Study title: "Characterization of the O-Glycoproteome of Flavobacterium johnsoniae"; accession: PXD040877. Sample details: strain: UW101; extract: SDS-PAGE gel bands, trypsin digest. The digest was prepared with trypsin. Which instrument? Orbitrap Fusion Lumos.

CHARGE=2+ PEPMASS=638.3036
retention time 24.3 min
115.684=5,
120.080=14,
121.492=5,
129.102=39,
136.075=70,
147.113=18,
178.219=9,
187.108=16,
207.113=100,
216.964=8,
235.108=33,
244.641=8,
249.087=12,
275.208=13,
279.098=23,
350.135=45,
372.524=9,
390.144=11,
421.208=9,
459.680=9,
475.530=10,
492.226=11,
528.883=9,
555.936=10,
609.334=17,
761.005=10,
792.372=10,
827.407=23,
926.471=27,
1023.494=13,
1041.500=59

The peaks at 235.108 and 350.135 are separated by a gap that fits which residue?
Observed difference: 115.027. Matching residue: aspartate (D). Residue mass: 115.027.

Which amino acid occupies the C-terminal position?
Lysine, symbol K.

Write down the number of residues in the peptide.
10 residues in total.

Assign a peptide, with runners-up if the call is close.
AYDVW[+31.9898]GNYKK
Chance of being right: 90%

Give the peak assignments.
y1-H2O 129.102
imm. Y 136.075
y1 147.113
a2 207.113
b2 235.108
y2 275.208
YD internal 279.098
b3 350.135
W[+31.9898]GN internal 390.144
y5 609.334
y6 827.407
y7 926.471
y8-H2O 1023.494
y8 1041.500